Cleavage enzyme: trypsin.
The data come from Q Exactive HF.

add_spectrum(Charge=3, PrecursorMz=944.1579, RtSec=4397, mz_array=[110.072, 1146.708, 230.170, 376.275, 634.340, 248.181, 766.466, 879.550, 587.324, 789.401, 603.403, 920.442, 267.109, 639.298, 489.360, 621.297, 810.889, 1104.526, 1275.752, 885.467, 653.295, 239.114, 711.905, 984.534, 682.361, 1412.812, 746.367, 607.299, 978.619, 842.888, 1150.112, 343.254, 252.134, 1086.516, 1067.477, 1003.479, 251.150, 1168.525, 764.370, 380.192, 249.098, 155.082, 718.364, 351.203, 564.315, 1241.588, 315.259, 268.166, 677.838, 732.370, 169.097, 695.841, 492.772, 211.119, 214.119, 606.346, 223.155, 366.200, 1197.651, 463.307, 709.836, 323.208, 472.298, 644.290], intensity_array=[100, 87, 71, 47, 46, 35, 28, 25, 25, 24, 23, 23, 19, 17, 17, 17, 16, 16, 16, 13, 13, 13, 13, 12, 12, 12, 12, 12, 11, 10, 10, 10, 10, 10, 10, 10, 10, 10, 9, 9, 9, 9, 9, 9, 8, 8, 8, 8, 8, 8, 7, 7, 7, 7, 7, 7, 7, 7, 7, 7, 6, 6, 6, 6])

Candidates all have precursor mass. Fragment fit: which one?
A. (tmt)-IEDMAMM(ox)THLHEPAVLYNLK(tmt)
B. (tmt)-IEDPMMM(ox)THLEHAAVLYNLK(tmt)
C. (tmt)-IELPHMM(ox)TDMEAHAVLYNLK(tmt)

Answer: A, (tmt)-IEDMAMM(ox)THLHEPAVLYNLK(tmt).

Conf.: very likely, 95%
Peak identities: 110.07 H immonium | 169.10 internal PA | 211.12 internal TH-CO | 223.16 internal HL-CO | 230.17 whole tag | 239.11 internal TH | 249.10 internal HE-H2O | 251.15 internal HL | 267.11 internal HE | 268.17 internal PAV | 315.26 a1 | 343.25 b1 | 376.28 y1 | 380.19 internal LHE | 472.30 b2 | 489.36 y2 | 587.32 b3 | 603.40 y3 | 644.29 b9-H2O(2+) | 653.30 b9(2+) | 709.84 b10(2+) | 718.36 b4 | 766.47 y4 | 789.40 b5 | 842.89 b12(2+) | 879.55 y5 | 920.44 b6 | 978.62 y6 | 1003.48 b7-CH4SO | 1067.48 b7 | 1104.53 b8-CH4SO | 1146.71 y8 | 1168.53 b8 | 1241.59 b9-CH4SO | 1275.75 y9 | 1412.81 y10